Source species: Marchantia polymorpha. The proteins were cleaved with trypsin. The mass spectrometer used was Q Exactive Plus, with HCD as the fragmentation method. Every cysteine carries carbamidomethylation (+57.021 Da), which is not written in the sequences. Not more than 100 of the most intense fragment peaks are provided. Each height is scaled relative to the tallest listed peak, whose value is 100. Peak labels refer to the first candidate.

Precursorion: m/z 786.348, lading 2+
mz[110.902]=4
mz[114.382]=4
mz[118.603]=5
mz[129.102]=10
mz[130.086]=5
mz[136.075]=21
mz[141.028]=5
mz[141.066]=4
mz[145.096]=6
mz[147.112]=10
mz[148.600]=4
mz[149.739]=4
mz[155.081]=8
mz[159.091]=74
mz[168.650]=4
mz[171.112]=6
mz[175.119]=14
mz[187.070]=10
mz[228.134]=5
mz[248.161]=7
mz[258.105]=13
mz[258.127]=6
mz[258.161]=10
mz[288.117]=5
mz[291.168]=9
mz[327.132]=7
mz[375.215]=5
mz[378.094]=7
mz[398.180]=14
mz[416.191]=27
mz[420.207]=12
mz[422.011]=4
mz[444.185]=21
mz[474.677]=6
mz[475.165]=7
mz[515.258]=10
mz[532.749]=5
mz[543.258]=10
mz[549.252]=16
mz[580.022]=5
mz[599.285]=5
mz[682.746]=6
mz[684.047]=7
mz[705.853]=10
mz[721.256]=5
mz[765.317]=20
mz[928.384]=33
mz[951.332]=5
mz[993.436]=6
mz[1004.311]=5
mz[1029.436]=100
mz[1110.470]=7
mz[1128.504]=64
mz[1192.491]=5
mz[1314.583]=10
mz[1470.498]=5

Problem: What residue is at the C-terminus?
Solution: K = lysine.

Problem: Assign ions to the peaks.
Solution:
147.112 → y1 +K
291.168 → y3 +SG
420.207 → y4 +E
549.252 → y5 +E
765.317 → y7 +TD
928.384 → y8 +Y
1029.436 → y9 +T
1128.504 → y10 +V
1314.583 → y11 +W
187.070 → b2 +AD
258.105 → b3 +A
444.185 → b4 +W
543.258 → b5 +V
129.102 → y1-H2O
130.086 → y1-NH3
416.191 → a4
515.258 → a5
475.165 → int TDEE
136.075 → imm Y
159.091 → imm W

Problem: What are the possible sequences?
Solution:
- ADAWVTYTDEESGK (prob. 99%)

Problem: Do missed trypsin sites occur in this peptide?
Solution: No.

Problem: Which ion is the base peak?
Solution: Ion y9 is the peak at m/z 1029.436: the last 9 residues (TYTDEESGK), charge 1+.

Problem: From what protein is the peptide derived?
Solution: leucine--tRNA ligase (Mp_3g22600, A0AAF6B3N6), residues 625 to 638; the same sequence is also encoded elsewhere (other genes: 1).

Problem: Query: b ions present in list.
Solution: b2, b3, b4 and b5.